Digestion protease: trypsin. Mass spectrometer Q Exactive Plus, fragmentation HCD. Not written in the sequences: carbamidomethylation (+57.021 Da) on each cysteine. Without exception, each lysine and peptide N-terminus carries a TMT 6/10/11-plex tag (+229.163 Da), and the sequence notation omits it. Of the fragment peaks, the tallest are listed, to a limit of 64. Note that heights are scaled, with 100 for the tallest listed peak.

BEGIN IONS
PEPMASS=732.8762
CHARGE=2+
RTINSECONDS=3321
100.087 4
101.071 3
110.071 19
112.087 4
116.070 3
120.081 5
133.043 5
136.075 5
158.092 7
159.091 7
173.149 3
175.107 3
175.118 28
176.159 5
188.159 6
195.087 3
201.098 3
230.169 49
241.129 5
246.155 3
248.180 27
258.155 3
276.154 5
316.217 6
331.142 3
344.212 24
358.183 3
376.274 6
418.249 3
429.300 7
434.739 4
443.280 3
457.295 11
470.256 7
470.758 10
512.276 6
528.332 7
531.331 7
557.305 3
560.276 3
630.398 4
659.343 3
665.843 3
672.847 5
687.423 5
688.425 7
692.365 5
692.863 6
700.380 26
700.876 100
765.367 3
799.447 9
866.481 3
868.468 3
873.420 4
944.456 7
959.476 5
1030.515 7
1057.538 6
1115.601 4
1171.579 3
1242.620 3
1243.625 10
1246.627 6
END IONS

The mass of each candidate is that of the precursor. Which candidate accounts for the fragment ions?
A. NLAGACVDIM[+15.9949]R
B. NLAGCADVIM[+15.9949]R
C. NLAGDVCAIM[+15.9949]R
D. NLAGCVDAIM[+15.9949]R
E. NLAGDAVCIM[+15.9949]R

Candidate C, NLAGDVCAIM[+15.9949]R. How many b and y ions does each candidate match? 5 for A, 5 for B, 9 for C, 6 for D and 7 for E.

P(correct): 0.99
Peak assignments: {"y(1)": 175.118, "y(6)": 765.367, "b(1)": 344.212, "b(2)": 457.295, "b(3)": 528.332, "b(5)": 700.380, "b(6)": 799.447, "b(7)": 959.476, "b(8)": 1030.515, "y(1)-NH3": 158.092, "y(2)-CH4SO": 258.155, "y(8)-CH4SO": 873.420, "y(9)-CH4SO": 944.456, "y(10)-CH4SO": 1057.538, "a(1)": 316.217, "a(2)": 429.300, "parent-CH4SO^2": 700.876, "int(VCA)": 331.142, "immonium R-NH3": 112.087, "immonium C(cam)": 133.043, "intact tag": 230.169}